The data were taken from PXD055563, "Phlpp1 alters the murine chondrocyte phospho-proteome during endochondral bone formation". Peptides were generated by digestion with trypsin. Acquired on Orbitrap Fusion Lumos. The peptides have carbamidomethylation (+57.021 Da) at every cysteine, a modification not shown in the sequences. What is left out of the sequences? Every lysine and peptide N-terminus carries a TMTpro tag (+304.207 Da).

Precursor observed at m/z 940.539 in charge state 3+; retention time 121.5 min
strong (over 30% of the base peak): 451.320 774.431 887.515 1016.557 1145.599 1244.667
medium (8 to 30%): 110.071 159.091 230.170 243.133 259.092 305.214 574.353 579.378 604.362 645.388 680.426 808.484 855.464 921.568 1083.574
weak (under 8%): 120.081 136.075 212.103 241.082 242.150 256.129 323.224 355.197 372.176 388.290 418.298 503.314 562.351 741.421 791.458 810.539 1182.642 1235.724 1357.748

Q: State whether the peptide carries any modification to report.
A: The answer is no.

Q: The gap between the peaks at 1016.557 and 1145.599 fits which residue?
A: With a residue mass of 129.043, glutamate (E) matches the gap of 129.042.

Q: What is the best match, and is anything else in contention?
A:
- PTAAELEEVLQVNSLIQTQK | near certain, 99%

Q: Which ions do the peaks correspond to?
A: int EE-H2O 241.08, int LQ 242.15, int EL 243.13, int EE 259.09, cleaved tag 305.21, int ELE 372.18, y1 451.32, b2 503.31, y2-NH3 562.35, b3 574.35, y2 579.38, b4 645.39, y3 680.43, b5 774.43, y4-NH3 791.46, y4 808.48, b6 887.52, y5 921.57, b7 1016.56, b8 1145.60, y8 1235.72, b9 1244.67, b10 1357.75

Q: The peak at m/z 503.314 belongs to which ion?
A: You are looking at b2 at m/z 503.314, which corresponds to the first 2 residues (PT), charge 1+.

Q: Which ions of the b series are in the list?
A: b2, b3, b4, b5, b6, b7, b8, b9 and b10.

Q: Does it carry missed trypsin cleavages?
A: There are none.